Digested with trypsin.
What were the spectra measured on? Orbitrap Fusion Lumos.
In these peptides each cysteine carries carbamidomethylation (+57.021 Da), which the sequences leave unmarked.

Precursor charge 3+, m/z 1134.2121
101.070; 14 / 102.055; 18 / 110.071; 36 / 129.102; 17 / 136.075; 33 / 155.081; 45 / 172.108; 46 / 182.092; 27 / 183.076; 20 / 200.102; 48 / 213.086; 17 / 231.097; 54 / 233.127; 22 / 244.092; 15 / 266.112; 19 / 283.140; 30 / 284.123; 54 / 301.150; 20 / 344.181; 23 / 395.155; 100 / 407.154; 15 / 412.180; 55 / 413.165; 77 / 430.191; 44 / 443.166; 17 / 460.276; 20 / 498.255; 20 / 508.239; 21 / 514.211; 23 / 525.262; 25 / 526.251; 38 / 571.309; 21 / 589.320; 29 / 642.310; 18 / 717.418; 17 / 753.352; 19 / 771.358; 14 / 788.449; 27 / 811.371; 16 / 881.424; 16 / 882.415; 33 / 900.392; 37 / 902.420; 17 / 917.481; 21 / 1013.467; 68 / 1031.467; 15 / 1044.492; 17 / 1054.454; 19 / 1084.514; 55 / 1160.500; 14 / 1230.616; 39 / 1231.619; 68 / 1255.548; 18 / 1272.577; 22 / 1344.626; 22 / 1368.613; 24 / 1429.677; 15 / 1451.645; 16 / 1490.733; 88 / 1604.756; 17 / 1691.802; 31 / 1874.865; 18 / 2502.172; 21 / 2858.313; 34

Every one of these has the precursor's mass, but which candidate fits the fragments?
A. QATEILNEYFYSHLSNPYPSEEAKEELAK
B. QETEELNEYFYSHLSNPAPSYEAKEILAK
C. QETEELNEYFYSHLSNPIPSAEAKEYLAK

A - QATEILNEYFYSHLSNPYPSEEAKEELAK. A count of matched b and y ions gives 15 for A, 0 for B and 0 for C.

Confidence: 0.99
Peak identities: 101.070 a1 | 102.055 imm. E | 110.071 imm. H | 129.102 y1-H2O | 136.075 imm. Y | 172.108 a2 | 182.092 b2-H2O | 183.076 b2-NH3 | 200.102 b2 | 213.086 int(TE-H2O) | 231.097 int(TE) | 244.092 int(NE) | 283.140 b3-H2O | 284.123 b3-NH3 | 301.150 b3 | 344.181 int(TEI) | 407.154 int(NEY) | 412.180 b4-H2O | 413.165 b4-NH3 | 430.191 b4 | 460.276 y4 | 514.211 int(PSEEA) | 525.262 b5-H2O | 526.251 b5-NH3 | 571.309 y5-H2O | 589.320 y5 | 642.310 int(PSEEAK) | 717.418 y6 | 788.449 y7 | 881.424 b8-H2O | 882.415 b8-NH3 | 917.481 y8 | 1044.492 b9-H2O | 1230.616 y11 | 1429.677 y24^2+ | 1490.733 y13 | 1604.756 y14 | 1691.802 y15 | 2502.172 y21 | 2858.313 y24